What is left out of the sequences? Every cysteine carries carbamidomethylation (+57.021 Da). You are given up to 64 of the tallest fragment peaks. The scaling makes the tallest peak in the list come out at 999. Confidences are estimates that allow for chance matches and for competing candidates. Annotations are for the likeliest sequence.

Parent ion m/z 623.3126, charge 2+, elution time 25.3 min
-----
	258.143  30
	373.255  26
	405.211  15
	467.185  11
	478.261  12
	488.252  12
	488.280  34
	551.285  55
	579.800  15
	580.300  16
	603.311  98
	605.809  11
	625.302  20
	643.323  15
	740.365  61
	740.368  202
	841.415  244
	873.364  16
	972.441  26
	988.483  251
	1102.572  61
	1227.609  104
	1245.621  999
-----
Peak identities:
- y3 +VVR, 373.255
- y4 +D, 488.280
- y5 +D, 603.311
- y6 +H, 740.368
- y7 +T, 841.415
- y8 +F, 988.483
- y9^2+ +I, 551.285
- y10^2+ +G, 579.800
- b3 +SGI, 258.143
- b4 +F, 405.211
- b6 +TH, 643.323
- b8 +DD, 873.364
- b9 +V, 972.441
- b5-H2O, 488.252
- b6-H2O, 625.302
- p, 1245.621
- int HDDV, 467.185
- y10^2+ isotope, 580.300
Best hit: SGIFTHDDVVR
ID confidence: high, 99%
PTMs: none
Chemical formula: C54H84N16O18
Calculated mass: 1244.6149 Da
Mass error: -3.5 ppm
Matched intensity: 89%
Bonds covered: 9 of 10
Species: Caulobacter vibrioides
Precursor neutral mass: 1244.611 Da

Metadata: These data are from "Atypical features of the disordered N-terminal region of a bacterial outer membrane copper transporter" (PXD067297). The material is from Caulobacter vibrioides NA1000. Conditions of this sample: strain: NA1000; medium: PYE. Protease: trypsin. Acquired on timsTOF Pro.